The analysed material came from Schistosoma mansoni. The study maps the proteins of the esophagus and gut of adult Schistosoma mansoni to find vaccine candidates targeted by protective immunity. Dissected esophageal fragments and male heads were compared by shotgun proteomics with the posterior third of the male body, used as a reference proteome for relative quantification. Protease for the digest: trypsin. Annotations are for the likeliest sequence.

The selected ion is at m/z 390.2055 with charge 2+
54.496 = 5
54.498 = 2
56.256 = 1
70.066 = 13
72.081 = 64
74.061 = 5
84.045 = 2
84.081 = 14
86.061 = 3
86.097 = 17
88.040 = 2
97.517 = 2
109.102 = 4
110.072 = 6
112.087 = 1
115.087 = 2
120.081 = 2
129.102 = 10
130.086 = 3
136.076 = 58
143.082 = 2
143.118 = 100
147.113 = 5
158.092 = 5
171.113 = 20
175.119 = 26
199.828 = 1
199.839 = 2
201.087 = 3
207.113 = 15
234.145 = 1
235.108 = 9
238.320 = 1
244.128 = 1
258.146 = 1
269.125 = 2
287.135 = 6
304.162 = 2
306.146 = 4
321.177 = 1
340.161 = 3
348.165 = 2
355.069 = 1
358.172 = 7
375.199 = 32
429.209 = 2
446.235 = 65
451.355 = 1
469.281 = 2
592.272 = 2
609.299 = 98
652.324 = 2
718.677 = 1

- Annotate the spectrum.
  y1 +R 175.12, y2 +E 304.16, y3 +A 375.20, y4 +A 446.24, y5 +Y 609.30, b2 +AV 171.11, y1-NH3 158.09, y2-NH3 287.14, y3-NH3 358.17, y4-NH3 429.21, y5-NH3 592.27, a2 143.12, internal-AA-CO 115.09, internal-AA 143.08, internal-AE 201.09, internal-YA-CO 207.11, internal-YA 235.11, internal-YAA 306.15, imm(V) 72.08, imm(E-H2O) 84.05, imm(R-NH3) 112.09, imm(Y) 136.08

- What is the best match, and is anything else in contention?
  {"AVYAAER": "99%"}

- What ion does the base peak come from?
  mz=143.118; ion=a2; description=the first 2 residues (AV), charge 1+, minus CO

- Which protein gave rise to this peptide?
  Putative crp1/csrp1/crip1 (G4VJG3), residues 12 to 18.

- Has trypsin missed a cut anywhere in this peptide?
  No missed cleavages.